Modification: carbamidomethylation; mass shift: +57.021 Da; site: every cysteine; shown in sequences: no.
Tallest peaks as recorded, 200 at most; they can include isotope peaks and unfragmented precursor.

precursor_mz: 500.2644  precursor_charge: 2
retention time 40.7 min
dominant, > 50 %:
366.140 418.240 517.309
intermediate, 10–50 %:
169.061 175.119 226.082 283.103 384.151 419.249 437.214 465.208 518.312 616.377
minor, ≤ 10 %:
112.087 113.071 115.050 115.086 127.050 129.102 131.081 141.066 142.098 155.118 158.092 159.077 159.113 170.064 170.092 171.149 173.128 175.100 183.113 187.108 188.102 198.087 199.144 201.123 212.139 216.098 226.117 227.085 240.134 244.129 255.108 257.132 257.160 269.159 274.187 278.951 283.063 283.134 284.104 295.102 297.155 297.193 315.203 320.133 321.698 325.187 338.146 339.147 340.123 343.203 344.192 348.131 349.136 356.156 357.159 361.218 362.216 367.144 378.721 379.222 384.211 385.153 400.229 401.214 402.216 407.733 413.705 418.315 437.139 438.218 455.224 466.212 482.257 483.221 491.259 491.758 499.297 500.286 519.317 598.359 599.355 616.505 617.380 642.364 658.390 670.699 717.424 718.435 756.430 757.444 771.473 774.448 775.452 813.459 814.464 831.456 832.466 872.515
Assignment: AN[Ammonia-loss]GGTVVGSVR (75%)
Fragment ions: 112.09: imm(R-NH3) | 115.05: internal GG | 131.08: internal GT-CO | 141.07: a(2) | 158.09: y(1)-NH3 | 159.08: internal GT | 159.11: internal SV-CO | 169.06: b(2) | 170.06: b(2) iso1 | 171.15: internal VV-CO | 173.13: internal TV-CO | 175.12: y(1) | 183.11: internal TV-H2O | 187.11: internal SV | 198.09: a(3) | 199.14: internal VV | 201.12: internal TV | 216.10: internal GGT | 226.08: b(3) | 226.12: internal VGS-H2O | 227.09: b(3) iso1 | 244.13: internal VGS | 255.11: a(4) | 257.16: y(2)-NH3 | 274.19: y(2) | 283.10: b(4) | 284.10: b(4) iso1 | 344.19: y(3)-NH3 | 356.16: a(5) | 357.16: a(5) iso1 | 361.22: y(3) | 366.14: b(5)-H2O | 367.14: b(5)-H2O iso1 | 378.72: y(8)-H2O^2 | 379.22: y(8)-H2O^2 iso1 | 384.15: b(5) | 385.15: b(5) iso1 | 400.23: y(4)-H2O | 401.21: y(4)-NH3 | 402.22: y(4)-NH3 iso1 | 418.24: y(4) | 455.22: a(6) | 465.21: b(6)-H2O | 466.21: b(6)-H2O iso1 | 483.22: b(6) | 491.26: p-H2O^2 | 491.76: p-H2O^2 iso1 | 517.31: y(5) | 518.31: y(5) iso1 | 519.32: y(5) iso2 | 599.36: y(6)-NH3 | 616.38: y(6) | 617.38: y(6) iso1 | 717.42: y(7) | 756.43: y(8)-H2O | 774.45: y(8) | 775.45: y(8) iso1 | 813.46: y(9)-H2O | 814.46: y(9)-H2O iso1

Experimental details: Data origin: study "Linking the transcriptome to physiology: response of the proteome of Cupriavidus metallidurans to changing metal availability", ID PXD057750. Sampled organism(s): Cupriavidus metallidurans CH34. The sample: medium: Tris-buffered mineral salt medium with sodium gluconate. The protein sample was treated with trypsin for digestion. Which instrument and fragmentation? Orbitrap Exploris 480 and HCD.